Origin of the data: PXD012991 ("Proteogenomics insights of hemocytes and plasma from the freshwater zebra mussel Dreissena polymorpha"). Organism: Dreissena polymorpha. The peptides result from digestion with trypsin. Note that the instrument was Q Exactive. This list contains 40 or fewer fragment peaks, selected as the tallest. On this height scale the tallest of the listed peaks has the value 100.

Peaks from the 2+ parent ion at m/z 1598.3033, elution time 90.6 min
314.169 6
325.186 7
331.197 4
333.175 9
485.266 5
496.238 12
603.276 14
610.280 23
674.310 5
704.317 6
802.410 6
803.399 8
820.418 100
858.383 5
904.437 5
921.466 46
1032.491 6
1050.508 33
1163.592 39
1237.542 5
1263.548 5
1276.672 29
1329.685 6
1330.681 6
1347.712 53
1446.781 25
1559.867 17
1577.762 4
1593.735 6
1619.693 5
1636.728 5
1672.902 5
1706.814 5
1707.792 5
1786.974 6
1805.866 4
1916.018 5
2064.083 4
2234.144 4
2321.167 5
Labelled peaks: 333.175: y3, 496.238: y4, 610.280: y5, 820.418: y7, 921.466: y8, 1050.508: y9, 1163.592: y10, 1276.672: y11, 1347.712: y12, 1446.781: y13, 1559.867: y14, 1786.974: y16, 1916.018: y17, 2234.144: y20, 2321.167: y21, 314.169: b3, 485.266: b4, 1636.728: b14, 802.410: y7-H2O, 803.399: y7-NH3, 904.437: y8-NH3, 1032.491: y9-H2O, 1329.685: y12-H2O, 1330.681: y12-NH3, 1263.548: b11-NH3, 1619.693: b14-NH3, 325.186: int(PIN), 603.276: int(PINYD), 674.310: int(PINYDA)
Peptide call: AELK[+43.0058]C[+57.0215]ETSGNFENLLVALLETPINYDAK
Confidence: fairly confident
Formula: C140H223N35O48S
Precursor neutral mass: 3194.592 Da
Residues whose order the peaks leave open: A1-L3, C5-T7, G9-F11, N13-L14, P22-I23, D26-K28